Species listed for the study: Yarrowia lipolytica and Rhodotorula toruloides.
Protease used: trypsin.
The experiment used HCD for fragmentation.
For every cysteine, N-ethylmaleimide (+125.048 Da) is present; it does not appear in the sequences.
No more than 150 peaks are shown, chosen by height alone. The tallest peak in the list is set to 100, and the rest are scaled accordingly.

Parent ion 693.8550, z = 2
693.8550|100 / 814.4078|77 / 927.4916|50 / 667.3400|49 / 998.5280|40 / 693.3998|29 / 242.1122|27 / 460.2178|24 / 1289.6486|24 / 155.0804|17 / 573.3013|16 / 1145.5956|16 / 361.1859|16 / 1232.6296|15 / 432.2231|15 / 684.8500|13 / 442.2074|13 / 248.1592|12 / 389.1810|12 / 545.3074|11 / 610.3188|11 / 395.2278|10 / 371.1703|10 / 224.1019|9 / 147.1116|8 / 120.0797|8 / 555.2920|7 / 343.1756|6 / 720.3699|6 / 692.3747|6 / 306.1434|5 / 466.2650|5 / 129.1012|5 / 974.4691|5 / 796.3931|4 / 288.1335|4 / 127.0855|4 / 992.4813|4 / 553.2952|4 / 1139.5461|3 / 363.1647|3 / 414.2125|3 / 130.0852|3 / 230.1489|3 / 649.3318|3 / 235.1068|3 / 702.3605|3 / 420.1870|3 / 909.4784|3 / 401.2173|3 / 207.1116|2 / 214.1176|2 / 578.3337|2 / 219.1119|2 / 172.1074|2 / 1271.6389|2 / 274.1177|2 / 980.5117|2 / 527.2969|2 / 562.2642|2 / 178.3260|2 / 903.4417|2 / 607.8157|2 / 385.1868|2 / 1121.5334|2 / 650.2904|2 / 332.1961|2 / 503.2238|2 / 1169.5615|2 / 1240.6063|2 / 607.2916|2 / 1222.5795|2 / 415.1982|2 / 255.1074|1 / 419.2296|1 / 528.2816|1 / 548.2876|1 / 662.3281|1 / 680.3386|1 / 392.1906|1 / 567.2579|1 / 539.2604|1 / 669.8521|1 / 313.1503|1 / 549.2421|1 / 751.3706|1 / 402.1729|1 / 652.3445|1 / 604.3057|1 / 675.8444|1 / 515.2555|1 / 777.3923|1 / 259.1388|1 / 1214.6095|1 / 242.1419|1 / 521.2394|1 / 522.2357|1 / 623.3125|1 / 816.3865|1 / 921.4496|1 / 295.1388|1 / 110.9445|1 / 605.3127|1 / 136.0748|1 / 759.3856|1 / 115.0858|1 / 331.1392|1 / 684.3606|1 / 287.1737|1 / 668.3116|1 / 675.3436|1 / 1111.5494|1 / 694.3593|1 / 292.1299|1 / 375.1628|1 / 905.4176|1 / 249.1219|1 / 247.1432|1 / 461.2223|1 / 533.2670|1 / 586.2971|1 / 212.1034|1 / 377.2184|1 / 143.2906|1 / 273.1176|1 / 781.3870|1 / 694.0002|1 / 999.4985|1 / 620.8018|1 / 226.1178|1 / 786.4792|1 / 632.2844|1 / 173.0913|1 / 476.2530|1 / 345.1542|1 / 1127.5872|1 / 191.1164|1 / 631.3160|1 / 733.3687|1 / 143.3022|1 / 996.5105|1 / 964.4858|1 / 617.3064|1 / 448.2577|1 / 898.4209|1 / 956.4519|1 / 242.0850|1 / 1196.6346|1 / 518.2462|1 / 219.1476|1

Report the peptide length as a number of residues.
14 amino acid residues.

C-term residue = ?
K, lysine.

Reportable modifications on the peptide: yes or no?
The answer is no.

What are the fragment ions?
693.8550: prec++ | 814.4078: y8 | 927.4916: y9 | 667.3400: y7 | 998.5280: y10 | 242.1122: b3 | 460.2178: b5 | 1289.6486: y13 | 155.0804: b2 | 573.3013: b6 | 1145.5956: y11 | 361.1859: a4 | 1232.6296: y12 | 432.2231: a5 | 684.8500: prec-H2O++ | 442.2074: b5-H2O | 248.1592: y2 | 389.1810: b4 | 545.3074: a6 | 610.3188: y6 | 395.2278: y3 | 371.1703: b4-H2O | 224.1019: b3-H2O | 147.1116: y1 | 120.0797: imm F | 555.2920: b6-H2O | 720.3699: b7 | 692.3747: a7 | 306.1434: internal SFA | 466.2650: y4 | 129.1012: y1-H2O | 974.4691: b11-H2O | 796.3931: y8-H2O | 288.1335: internal SFA-H2O | 127.0855: a2 | 992.4813: b11 | 553.2952: y5 | 1139.5461: b12 | 363.1647: internal GSFA | 130.0852: y1-NH3 | 230.1489: y2-H2O | 649.3318: y7-H2O | 235.1068: internal SF | 702.3605: b7-H2O | 909.4784: y9-H2O | 207.1116: internal SF-CO | 214.1176: a3 | 219.1119: internal FA | 1271.6389: y13-H2O | 274.1177: internal GSF-H2O | 980.5117: y10-H2O | 903.4417: b10-H2O | 607.8157: y12-H2O++ | 1121.5334: b12-H2O | 332.1961: internal FAL | 1240.6063: b13 | 1222.5795: b13-H2O | 419.2296: internal SFAL | 777.3923: b8 | 1214.6095: y12-H2O | 921.4496: b10 | 759.3856: b8-H2O | 1111.5494: a12 | 694.3593: prec++ isotope | 292.1299: internal GSF | 249.1219: internal FT | 461.2223: b5 isotope | 377.2184: y3-H2O | 273.1176: internal GGSA | 1127.5872: y11-H2O | 191.1164: internal FA-CO | 964.4858: a11 | 448.2577: y4-H2O

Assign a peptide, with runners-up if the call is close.
PGSFALFGGSAFTK
Confidence: 99%

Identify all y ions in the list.
y1, y2, y3, y4, y5, y6, y7, y8, y9, y10, y11, y12 and y13.

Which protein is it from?
Putative GGC1-protein of the mitochondrial carrier family (AAT19DRAFT_13757, A0A061BIG1, Rhodotorula toruloides), residues 181 to 194; it is shared, with other genes numbering 2.

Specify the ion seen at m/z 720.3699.
m/z 720.3699 is due to b7, that is, the first 7 residues (PGSFALF), charge 1+.

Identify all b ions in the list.
b2, b3, b4, b5, b6, b7, b8, b10, b11, b12 and b13.